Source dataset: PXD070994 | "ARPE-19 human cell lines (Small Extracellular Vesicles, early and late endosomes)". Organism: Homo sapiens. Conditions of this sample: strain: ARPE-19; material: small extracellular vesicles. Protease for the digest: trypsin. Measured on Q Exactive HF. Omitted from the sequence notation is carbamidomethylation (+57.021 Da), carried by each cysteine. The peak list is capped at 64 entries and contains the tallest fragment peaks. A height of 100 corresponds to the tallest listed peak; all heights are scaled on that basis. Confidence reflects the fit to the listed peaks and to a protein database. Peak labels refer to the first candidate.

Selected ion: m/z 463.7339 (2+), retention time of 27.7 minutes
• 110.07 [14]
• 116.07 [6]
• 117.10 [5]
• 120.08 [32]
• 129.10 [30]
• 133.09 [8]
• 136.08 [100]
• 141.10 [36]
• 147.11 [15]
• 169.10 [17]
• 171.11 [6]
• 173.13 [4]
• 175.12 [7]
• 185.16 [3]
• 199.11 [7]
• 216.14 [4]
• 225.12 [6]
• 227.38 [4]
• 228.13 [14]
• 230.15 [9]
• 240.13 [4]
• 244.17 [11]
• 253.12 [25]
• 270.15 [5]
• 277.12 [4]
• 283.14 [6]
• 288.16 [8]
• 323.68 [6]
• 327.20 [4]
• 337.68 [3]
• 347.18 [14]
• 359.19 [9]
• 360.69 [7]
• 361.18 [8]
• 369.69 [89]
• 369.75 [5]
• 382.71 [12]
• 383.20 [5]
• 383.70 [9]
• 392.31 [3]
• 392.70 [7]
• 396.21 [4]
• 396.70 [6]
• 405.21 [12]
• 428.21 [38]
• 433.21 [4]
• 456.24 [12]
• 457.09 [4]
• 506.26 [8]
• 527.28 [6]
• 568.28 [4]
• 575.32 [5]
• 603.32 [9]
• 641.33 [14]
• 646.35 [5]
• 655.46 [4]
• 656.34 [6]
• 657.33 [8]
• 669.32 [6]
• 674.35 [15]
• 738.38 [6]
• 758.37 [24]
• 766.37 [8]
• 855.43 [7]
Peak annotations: 253.12 (y2+ +YA), 657.33 (y5+ +KEF), 758.37 (y6+ +T), 855.43 (y7+ +P), 428.21 (y7++), 169.10 (b2+ +AP), 270.15 (b3+ +T), 527.28 (b5+ +KE), 674.35 (b6+ +F), 337.68 (b6++), 656.34 (b6-H2O+), 141.10 (a2+), 646.35 (a6+), 171.11 (internal PT-CO), 199.11 (internal PT), 230.15 (internal TK), 277.12 (internal EF), 327.20 (internal PTK), 359.19 (internal TKE), 405.21 (internal KEF), 456.24 (internal PTKE), 506.26 (internal TKEF), 568.28 (internal KEFY), 766.37 (internal PTKEFY), 120.08 (F immonium), 136.08 (Y immonium)
ID: APTKEFYA
How sure: 0.99
Calculated monoisotopic mass: 925.4545 Da
Mass error: -1.4 ppm
Intensity explained: 52%
Bond coverage: 5 of 7
From protein: Syndecan-2 (SDC2, P34741)
Location: 194-201
Taxon: Homo sapiens
Observed mass: 925.453 Da